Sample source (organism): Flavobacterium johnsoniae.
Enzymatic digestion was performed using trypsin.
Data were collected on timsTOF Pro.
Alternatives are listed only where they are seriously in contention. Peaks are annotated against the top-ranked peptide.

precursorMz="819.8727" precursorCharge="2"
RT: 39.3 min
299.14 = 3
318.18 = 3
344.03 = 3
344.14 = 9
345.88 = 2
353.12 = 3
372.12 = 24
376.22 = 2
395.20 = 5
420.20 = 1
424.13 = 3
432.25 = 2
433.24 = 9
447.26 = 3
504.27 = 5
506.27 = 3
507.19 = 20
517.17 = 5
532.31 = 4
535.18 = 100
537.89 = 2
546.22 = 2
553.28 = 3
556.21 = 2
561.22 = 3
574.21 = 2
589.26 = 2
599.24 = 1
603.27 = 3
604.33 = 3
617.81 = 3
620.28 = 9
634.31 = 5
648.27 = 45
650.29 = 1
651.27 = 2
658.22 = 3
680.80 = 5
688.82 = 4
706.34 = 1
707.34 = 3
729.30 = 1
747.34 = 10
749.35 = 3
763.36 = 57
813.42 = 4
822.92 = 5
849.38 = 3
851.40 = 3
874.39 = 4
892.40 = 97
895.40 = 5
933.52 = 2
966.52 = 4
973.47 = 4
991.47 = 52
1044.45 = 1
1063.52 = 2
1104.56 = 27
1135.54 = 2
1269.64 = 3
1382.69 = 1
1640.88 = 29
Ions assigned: y4 at 376.22; y5 +G at 433.24; y6 +A at 504.27; y8 +DS at 706.34; y9 +G at 763.36; y10 +E at 892.40; y11 +V at 991.47; y12 +L at 1104.56; y13²⁺ +Y at 634.31; b3 +C[Pyro-carbamidomethyl]EV at 372.12; b4 +Y at 535.18; b5 +L at 648.27; b6 +V at 747.34; y10-H2O at 874.39; y11-H2O at 973.47; b4-H2O at 517.17; a4 at 507.19; a5 at 620.28
Plausible peptides:
1. C[Pyro-carbamidomethyl]EVYLVEGDSAGGTAK | fair
Neutral mass: 1637.731 Da